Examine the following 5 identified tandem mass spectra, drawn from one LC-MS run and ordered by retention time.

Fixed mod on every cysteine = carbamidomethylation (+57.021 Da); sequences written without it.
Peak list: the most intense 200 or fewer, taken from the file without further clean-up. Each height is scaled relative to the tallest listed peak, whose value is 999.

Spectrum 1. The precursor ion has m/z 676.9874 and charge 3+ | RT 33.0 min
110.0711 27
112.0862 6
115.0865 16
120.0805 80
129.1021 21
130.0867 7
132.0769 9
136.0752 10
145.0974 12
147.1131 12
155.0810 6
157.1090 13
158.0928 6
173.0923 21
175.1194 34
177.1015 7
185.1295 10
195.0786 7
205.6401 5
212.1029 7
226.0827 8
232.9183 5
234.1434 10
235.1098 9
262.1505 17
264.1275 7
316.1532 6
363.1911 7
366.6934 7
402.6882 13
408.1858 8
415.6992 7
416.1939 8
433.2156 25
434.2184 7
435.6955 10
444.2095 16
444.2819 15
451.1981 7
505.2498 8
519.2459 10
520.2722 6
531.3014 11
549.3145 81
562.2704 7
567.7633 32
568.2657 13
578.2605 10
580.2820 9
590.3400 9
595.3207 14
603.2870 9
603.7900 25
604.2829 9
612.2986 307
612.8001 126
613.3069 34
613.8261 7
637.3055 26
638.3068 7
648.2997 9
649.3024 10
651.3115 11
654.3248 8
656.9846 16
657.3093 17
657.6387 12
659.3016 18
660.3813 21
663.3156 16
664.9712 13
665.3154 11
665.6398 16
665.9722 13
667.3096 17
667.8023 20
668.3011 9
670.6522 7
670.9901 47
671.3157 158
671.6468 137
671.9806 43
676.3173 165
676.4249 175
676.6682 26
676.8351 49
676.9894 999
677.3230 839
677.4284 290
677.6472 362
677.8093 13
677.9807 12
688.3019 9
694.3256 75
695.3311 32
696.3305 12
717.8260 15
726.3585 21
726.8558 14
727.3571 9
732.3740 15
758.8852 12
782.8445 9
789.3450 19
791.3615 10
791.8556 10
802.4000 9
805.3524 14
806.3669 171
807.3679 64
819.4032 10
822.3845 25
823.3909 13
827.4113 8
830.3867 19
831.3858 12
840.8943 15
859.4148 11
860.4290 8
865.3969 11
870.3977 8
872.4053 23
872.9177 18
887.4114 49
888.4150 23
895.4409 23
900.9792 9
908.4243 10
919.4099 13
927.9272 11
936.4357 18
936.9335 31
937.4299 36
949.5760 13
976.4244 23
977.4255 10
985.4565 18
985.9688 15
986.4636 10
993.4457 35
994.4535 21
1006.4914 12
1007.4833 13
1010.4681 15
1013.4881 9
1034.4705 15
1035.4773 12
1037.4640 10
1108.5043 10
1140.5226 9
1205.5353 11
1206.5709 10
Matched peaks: 175.12 is y1 +R; 262.15 is y2 +S; 595.32 is y5 +FVS; 732.37 is y6 +H; 366.69 is y6^2+; 895.44 is y7 +Y; 1010.47 is y8 +D; 612.30 is y10^2+ +GR; 726.36 is y12^2+ +ID; 872.41 is y14^2+ +YE; 936.93 is y15^2+ +E; 578.26 is b4; 806.37 is b6 +ID; 567.76 is b9^2+ +GRD; 649.30 is b10^2+ +Y; 717.83 is b11^2+ +H; 791.36 is b12^2+ +F; 840.89 is b13^2+ +V; 927.93 is b15^2+ +SS; 157.11 is y1-H2O; 158.09 is y1-NH3; 993.45 is y8-NH3; 1206.57 is y10-NH3; 603.29 is y10-H2O^2+; 603.79 is y10-NH3^2+; 789.35 is b6-NH3; 782.84 is b12-NH3^2+; 919.41 is b15-NH3^2+; 670.99 is precursor-H2O^3+; 671.32 is precursor-NH3^3+; 676.99 is precursor^3+; 110.07 is Imm-H; 112.09 is Imm-R-NH3; 120.08 is Imm-F; 136.08 is Imm-Y; 568.27 is b9^2+ isotope; 612.80 is y10^2+ isotope; 613.31 is y10^2+ 2nd isotope; 671.65 is precursor-NH3^3+ isotope; 671.98 is precursor-NH3^3+ 2nd isotope; 677.32 is precursor^3+ isotope; 726.86 is y12^2+ isotope; 727.36 is y12^2+ 2nd isotope; 807.37 is b6 isotope; 937.43 is y15^2+ isotope; 994.45 is y8-NH3 isotope
Ranking:
1. REYEIDGRDYHFVSSR	0.99

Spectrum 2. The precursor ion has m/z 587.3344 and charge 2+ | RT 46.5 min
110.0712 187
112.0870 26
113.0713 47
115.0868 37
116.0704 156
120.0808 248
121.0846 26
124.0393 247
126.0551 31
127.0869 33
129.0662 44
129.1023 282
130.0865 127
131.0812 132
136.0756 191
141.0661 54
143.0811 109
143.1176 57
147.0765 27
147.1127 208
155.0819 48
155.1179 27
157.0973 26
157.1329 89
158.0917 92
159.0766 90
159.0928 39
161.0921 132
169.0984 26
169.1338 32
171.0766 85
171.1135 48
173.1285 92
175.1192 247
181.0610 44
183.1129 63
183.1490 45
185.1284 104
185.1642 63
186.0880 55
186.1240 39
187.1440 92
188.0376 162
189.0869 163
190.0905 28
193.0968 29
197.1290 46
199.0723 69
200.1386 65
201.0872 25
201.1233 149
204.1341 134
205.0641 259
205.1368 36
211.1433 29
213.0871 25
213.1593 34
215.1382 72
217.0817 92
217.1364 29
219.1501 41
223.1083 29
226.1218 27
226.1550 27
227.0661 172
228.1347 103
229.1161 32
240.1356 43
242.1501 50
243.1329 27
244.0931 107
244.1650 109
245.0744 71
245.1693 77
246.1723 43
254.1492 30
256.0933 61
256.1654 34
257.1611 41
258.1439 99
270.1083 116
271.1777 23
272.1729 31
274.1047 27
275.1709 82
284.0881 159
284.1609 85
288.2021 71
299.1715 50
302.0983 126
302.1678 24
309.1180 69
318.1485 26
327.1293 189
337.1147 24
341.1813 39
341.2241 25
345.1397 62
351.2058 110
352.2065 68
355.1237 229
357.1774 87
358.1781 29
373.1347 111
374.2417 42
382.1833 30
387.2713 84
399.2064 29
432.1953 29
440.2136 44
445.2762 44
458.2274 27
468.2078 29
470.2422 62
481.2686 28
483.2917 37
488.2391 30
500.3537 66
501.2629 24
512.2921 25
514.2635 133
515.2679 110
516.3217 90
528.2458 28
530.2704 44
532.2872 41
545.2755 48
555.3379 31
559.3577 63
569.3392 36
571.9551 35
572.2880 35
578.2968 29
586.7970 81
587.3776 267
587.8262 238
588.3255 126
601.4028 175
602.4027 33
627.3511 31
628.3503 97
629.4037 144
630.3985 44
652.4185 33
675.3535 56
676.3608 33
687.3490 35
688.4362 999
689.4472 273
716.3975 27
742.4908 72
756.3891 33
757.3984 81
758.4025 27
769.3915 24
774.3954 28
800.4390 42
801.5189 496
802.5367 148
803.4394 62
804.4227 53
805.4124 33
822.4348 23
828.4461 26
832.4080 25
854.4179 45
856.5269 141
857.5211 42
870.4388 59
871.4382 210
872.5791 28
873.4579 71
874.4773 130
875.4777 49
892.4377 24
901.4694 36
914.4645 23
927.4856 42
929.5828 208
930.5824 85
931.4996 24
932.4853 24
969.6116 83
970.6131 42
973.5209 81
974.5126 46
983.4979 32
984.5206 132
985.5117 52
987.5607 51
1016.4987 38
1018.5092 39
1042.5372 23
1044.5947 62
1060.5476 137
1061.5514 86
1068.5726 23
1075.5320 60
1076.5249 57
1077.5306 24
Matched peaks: 147.11 is y1 +K; 275.17 is y2 +Q; 374.24 is y3 +V; 445.28 is y4 +A; 516.32 is y5 +A; 629.40 is y6 +I; 742.49 is y7 +I; 856.53 is y8 +N; 969.61 is y9 +I; 205.06 is b2 +GM[Oxidation]; 318.15 is b3 +I; 432.20 is b4 +N; 545.28 is b5 +I; 800.44 is b8 +IAA; 129.10 is y1-H2O; 130.09 is y1-NH3; 257.16 is y2-H2O; 258.14 is y2-NH3; 141.07 is b2-CH4SO; 254.15 is b3-CH4SO; 528.25 is b5-NH3; 555.34 is precursor-CH4SO^2+; 970.61 is y9 isotope
Ranking:
1. GM[Oxidation]INIIAAVQK	0.90
Probably co-isolated: EDGAISTIVLR/2 at m/z 587.33, with 175.12 is y1; 288.20 is y2; 302.10 is b3; 373.13 is b4; 387.27 is y3; 500.35 is y4; 601.40 is y5; 688.44 is y6; 801.52 is y7; 929.58 is y9

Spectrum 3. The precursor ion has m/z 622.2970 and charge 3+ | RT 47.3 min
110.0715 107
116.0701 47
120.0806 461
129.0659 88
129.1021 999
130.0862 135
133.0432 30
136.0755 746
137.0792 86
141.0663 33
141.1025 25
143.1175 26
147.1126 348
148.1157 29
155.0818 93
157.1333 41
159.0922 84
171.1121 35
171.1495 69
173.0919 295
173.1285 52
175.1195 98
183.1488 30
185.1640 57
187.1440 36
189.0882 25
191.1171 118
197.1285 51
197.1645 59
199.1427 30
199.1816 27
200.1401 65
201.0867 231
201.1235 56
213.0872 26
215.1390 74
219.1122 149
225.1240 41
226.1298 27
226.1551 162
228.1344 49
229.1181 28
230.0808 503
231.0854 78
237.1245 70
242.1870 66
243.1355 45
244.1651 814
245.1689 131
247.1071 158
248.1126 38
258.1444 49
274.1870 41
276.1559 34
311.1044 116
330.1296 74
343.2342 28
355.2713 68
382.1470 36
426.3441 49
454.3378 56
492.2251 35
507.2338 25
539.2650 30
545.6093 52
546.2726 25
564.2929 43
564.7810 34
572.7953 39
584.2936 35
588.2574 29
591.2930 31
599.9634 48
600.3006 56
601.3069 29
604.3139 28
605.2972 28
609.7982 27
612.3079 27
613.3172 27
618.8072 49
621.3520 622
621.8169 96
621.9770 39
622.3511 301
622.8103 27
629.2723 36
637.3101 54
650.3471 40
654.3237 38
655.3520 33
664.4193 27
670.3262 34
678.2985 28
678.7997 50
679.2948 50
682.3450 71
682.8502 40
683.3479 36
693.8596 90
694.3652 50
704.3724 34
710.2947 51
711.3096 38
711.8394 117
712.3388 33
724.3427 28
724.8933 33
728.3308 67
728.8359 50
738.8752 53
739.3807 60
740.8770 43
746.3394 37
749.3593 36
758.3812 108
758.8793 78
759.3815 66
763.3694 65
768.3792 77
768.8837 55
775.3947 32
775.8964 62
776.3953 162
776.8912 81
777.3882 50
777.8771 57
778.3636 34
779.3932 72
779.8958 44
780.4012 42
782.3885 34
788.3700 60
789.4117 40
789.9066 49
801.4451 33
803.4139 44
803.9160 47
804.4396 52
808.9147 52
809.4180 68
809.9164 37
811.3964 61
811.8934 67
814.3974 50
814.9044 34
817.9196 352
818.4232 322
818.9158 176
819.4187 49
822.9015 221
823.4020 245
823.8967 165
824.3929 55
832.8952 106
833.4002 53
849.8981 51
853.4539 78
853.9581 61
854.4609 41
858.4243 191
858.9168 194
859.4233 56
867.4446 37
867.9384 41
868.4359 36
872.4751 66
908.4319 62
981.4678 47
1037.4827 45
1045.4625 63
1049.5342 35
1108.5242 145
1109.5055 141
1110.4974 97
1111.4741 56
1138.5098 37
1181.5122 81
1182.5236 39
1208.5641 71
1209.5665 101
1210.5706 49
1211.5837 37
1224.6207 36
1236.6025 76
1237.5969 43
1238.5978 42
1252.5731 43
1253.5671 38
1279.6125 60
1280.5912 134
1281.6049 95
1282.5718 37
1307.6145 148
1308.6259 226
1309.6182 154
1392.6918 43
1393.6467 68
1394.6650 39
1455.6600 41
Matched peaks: 147.11 is y1 +K; 276.16 is y2 +E; 650.35 is y5 +FNI; 779.39 is y6 +E; 908.43 is y7 +E; 1037.48 is y8 +E; 1108.52 is y9 +A; 1236.60 is y10 +K; 618.81 is y10^2+; 654.32 is y11^2+ +A; 711.84 is y12^2+ +D; 768.38 is y13^2+ +I; 832.90 is y14^2+ +E; 201.09 is b2 +AE; 330.13 is b3 +E; 629.27 is b6 +IDA; 129.10 is y1-H2O; 130.09 is y1-NH3; 258.14 is y2-H2O; 243.14 is y4-H2O^2+; 609.80 is y10-H2O^2+; 173.09 is a2; 120.08 is Imm-F; 148.12 is y1 isotope; 712.34 is y12^2+ isotope; 768.88 is y13^2+ isotope; 780.40 is y6 isotope; 833.40 is y14^2+ isotope; 1237.60 is y10 isotope; 1238.60 is y10 2nd isotope
Ranking:
1. AEEIDAKAEEEFNIEK	0.99

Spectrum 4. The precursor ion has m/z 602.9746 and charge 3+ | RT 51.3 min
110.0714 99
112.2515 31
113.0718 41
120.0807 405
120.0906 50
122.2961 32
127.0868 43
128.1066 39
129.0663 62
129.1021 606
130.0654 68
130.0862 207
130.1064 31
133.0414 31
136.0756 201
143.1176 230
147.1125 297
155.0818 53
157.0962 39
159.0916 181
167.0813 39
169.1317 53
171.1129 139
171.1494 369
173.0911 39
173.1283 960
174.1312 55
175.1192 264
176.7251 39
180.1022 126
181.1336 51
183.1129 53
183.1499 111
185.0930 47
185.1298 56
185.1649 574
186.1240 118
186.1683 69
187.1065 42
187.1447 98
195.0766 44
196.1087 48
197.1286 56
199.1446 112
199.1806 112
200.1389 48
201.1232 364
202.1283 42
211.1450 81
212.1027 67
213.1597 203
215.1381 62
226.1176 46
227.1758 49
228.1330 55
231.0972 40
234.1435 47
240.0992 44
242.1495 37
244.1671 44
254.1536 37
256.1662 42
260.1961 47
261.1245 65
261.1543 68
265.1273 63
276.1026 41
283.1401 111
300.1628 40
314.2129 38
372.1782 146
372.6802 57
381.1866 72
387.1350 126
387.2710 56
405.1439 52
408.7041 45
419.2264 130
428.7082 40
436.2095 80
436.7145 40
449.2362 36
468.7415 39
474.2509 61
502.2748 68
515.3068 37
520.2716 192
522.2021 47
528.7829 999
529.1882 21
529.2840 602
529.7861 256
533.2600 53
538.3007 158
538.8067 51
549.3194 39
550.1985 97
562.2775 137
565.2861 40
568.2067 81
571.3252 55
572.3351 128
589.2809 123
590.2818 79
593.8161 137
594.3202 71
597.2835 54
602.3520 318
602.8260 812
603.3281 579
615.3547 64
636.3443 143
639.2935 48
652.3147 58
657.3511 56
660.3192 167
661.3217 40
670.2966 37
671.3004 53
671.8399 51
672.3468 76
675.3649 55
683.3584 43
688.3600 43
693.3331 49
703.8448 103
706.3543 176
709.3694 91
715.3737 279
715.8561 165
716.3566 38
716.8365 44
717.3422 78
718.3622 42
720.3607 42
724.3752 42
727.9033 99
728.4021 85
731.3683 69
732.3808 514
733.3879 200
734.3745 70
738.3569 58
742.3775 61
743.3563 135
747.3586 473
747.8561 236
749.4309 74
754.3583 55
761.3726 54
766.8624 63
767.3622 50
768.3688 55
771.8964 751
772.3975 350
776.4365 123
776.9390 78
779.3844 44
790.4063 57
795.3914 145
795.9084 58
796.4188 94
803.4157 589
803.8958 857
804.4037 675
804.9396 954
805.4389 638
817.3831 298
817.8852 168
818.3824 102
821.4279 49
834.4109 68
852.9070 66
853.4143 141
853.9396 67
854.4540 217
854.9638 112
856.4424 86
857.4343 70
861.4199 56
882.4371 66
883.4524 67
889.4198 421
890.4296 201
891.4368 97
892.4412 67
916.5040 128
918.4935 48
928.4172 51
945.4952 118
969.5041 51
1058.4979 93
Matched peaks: 175.12 is y1 +R; 212.10 is y3^2+ +M[Oxidation]T; 533.26 is y8^2+; 597.28 is y9^2+ +Q; 703.84 is y11^2+ +NV; 747.36 is y12^2+ +S; 803.90 is y13^2+ +L; 853.41 is y14^2+ +V; 201.12 is b2 +TV; 314.21 is b3 +L; 515.31 is y4-CH4SO; 562.28 is y4-NH3; 565.29 is y9-CH4SO^2+; 671.84 is y11-CH4SO^2+; 738.36 is y12-H2O^2+; 771.90 is y13-CH4SO^2+; 795.39 is y13-NH3^2+; 821.43 is y14-CH4SO^2+; 183.11 is b2-H2O; 173.13 is a2; 174.13 is a2 isotope; 202.13 is b2 isotope; 672.35 is y11-CH4SO^2+ isotope; 747.86 is y12^2+ isotope; 772.40 is y13-CH4SO^2+ isotope; 804.40 is y13^2+ isotope
Ranking:
1. TVLSNVQEELDRM[Oxidation]TR	0.90

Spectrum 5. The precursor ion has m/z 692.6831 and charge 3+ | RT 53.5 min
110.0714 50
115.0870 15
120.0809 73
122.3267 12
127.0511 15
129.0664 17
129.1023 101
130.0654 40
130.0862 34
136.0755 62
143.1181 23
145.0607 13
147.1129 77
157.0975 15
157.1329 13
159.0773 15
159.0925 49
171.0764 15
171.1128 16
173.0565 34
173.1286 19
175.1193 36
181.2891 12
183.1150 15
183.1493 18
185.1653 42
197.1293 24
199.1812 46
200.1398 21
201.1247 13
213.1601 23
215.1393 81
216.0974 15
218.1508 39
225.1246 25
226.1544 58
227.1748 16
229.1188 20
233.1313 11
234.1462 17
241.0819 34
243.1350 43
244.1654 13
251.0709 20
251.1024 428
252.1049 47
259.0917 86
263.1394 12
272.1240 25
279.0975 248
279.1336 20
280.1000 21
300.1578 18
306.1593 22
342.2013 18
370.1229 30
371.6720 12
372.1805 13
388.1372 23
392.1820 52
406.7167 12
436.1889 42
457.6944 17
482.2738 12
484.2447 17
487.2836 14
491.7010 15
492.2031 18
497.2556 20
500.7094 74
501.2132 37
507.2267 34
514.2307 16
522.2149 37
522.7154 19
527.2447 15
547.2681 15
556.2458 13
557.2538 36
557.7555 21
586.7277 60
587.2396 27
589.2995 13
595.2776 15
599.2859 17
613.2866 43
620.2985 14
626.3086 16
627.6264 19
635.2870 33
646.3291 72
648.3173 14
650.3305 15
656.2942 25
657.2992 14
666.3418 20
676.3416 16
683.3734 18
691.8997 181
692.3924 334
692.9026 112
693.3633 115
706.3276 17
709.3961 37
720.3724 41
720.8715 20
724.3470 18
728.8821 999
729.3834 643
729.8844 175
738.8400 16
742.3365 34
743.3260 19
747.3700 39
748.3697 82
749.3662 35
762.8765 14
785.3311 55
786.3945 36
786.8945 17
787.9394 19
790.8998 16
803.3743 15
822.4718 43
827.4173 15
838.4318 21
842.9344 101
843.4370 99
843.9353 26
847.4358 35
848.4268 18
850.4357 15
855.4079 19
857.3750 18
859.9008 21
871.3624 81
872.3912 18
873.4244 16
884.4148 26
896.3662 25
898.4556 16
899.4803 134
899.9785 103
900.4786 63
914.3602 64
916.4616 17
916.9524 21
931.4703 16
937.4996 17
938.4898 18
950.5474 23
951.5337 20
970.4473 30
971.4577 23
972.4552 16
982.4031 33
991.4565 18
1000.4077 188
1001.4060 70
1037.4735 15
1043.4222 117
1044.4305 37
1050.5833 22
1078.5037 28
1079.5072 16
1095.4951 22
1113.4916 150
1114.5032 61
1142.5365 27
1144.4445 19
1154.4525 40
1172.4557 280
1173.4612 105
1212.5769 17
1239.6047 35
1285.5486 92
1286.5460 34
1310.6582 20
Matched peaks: 147.11 is y1 +K; 218.15 is y2 +A; 507.23 is y4 +CE; 635.29 is y5 +Q; 748.37 is y6 +I; 847.44 is y7 +V; 728.88 is y12^2+; 786.39 is y13^2+ +D; 842.93 is y14^2+ +I; 899.48 is y15^2+ +I; 279.10 is b2 +DY; 392.18 is b3 +I; 620.30 is b5 +ID; 129.10 is y1-H2O; 130.09 is y1-NH3; 200.14 is y2-H2O; 201.12 is y2-NH3; 720.37 is y12-NH3^2+; 1212.58 is b10-NH3; 251.10 is a2; 185.17 is internal IV-CO; 199.18 is internal II-CO; 213.16 is internal IV; 227.17 is internal II; 229.12 is internal ID; 342.20 is internal IID; 482.27 is internal IDPR; 709.40 is internal PRENIV; 136.08 is Imm-Y; 252.10 is a2 isotope; 280.10 is b2 isotope; 720.87 is y12-NH3^2+ isotope; 729.38 is y12^2+ isotope; 729.88 is y12^2+ 2nd isotope; 749.37 is y6 isotope; 786.89 is y13^2+ isotope; 843.44 is y14^2+ isotope; 843.94 is y14^2+ 2nd isotope; 899.98 is y15^2+ isotope; 900.48 is y15^2+ 2nd isotope
Ranking:
1. DYIIDPRENIVIQCEAK	0.99

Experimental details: The study covers Homo sapiens and Mus musculus. Sample conditions: strain: C57BL/6; material: cerebellum; genotype: Sacs knockout; extract: whole tissue lysate (8 M urea); method: Orbitrap Exploris 480. The proteins had been digested by trypsin. Fragmented by HCD.